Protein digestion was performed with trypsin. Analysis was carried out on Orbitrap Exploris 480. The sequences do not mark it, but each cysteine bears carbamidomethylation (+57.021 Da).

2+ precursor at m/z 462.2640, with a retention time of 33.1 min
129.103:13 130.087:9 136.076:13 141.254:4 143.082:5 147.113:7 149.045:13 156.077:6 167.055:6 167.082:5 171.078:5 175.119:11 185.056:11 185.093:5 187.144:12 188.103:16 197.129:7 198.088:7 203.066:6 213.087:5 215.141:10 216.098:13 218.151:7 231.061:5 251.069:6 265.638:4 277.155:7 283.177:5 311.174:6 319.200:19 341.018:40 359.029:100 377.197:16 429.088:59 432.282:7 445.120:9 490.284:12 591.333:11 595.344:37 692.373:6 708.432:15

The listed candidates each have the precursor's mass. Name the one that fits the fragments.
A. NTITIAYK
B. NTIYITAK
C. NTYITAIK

B = NTIYITAK.

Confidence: secure
Labelled peaks:
m/z 147.113: y1
m/z 218.151: y2
m/z 319.200: y3
m/z 432.282: y4
m/z 595.344: y5
m/z 708.432: y6
m/z 216.098: b2
m/z 129.103: y1-H2O
m/z 130.087: y1-NH3
m/z 198.088: b2-H2O
m/z 311.174: b3-H2O
m/z 188.103: a2
m/z 136.076: imm(Y)
Apparently also in the isolation window: DDTTIAMR, 2+, precursor 461.72. Ions: y1 175.119, b2 231.061, y3 377.197, y4 490.284, y5 591.333, y6 692.373